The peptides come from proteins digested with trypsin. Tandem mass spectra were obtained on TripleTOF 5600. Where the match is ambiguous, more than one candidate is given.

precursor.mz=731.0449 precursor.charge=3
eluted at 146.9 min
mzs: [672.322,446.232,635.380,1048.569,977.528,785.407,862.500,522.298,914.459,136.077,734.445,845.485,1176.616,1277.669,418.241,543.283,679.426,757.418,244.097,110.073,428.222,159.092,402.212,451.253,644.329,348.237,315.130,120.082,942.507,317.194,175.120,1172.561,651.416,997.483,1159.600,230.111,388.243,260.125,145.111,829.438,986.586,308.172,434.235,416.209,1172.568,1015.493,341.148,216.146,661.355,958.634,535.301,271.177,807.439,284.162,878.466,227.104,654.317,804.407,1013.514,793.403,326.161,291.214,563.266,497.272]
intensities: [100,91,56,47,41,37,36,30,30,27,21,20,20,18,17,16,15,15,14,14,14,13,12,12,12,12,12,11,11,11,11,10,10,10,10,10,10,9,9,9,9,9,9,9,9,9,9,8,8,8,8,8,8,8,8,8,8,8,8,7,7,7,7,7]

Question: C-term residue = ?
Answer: Arginine, i.e. R.

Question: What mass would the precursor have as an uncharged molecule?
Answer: With 1.00728 as the proton mass, (m/z − 1.00728) × 3 = 2190.113 Da.

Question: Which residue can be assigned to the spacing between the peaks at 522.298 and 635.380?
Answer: For a gap of 113.082, the match is leucine or isoleucine (L/I), with residue mass 113.084.

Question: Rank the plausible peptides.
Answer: [+144.1021]-ATEPELETQADQVLAYLR
Certainty: 99%

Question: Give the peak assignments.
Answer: 136.077 Y immonium; 175.120 y1; 216.146 b1; 230.111 internal TQ; 271.177 y2-NH3; 317.194 b2; 418.241 a3; 428.222 b3-H2O; 434.235 y3-NH3; 446.232 b3; 451.253 y3; 522.298 y4; 543.283 b4; 635.380 y5; 644.329 a5; 654.317 b5-H2O; 672.322 b5; 734.445 y6; 757.418 a6; 785.407 b6; 845.485 y7-NH3; 862.500 y7; 914.459 b7; 977.528 y8; 997.483 b8-H2O; 1015.493 b8; 1048.569 y9; 1159.600 y10-NH3; 1176.616 y10; 1277.669 y11

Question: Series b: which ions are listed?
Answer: b1, b2, b3, b4, b5, b6, b7 and b8.

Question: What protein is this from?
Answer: DUF484 family protein (DN052_10040, A0A2W1K2J4), residues 2 to 19.